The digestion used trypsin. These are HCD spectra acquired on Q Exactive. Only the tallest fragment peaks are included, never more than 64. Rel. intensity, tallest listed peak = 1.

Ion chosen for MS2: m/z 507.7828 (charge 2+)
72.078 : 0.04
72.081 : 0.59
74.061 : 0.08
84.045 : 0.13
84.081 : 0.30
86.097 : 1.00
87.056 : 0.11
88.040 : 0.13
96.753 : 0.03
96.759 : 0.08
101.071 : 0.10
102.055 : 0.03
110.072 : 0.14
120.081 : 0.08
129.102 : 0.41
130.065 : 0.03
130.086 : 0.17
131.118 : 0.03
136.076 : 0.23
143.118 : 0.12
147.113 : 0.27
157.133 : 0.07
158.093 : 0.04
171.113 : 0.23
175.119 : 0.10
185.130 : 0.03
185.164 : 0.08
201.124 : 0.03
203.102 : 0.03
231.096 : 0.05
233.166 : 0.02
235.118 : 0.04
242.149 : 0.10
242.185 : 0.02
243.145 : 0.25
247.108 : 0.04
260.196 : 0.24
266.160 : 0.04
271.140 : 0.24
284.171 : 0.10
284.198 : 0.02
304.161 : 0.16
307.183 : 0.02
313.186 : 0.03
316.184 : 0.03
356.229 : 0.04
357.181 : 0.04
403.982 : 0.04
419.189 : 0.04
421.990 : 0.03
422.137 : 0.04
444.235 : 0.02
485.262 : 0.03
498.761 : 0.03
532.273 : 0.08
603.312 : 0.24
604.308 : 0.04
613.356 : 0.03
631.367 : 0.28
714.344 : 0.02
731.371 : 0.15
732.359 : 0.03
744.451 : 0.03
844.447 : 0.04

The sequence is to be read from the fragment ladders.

Given a precursor m/z of 507.7828 and a charge of 2+, the neutral mass equals 1013.551 Da.

For the y series, read from the C-terminus and start from water plus a proton (19.018):
y1 175.119: +156.101 = R
y2 304.161: +129.042 = E
y3 419.189: +115.028 = D
y4 532.273: +113.084 = L/I
y5 603.312: +71.039 = A
y6 731.371: +128.059 = Q
y7 844.447: +113.076 = L/I
Last y ion to whole peptide (MH+): 170.11 = a gap, perhaps A + V, or G + L/I

b series | from N-terminus | start H+ (1.007):
b2 171.113: +170.106 = a gap, perhaps A + V, or G + L/I
b3 284.198: +113.085 = L/I

So far the sequence reads [gap 170.106]LQALDER, with masses in place of the unread parts. Each L may be isoleucine.

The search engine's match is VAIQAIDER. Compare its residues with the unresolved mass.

170.106: VA, 170.106 by calculation
The whole peptide comes to 1013.551 Da, against 1013.551 measured.

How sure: 99%
Interpreted peaks: 175.12 -> y1 +R, 304.16 -> y2 +E, 419.19 -> y3 +D, 532.27 -> y4 +I, 603.31 -> y5 +A, 731.37 -> y6 +Q, 844.45 -> y7 +I, 171.11 -> b2 +VA, 284.20 -> b3 +I, 158.09 -> y1-NH3, 714.34 -> y6-NH3, 357.18 -> y6-H2O++, 143.12 -> a2, 313.19 -> int(AIQ), 72.08 -> immonium V, 84.05 -> immonium E-H2O, 86.10 -> immonium L/I, 88.04 -> immonium D, 101.07 -> immonium Q, 102.06 -> immonium E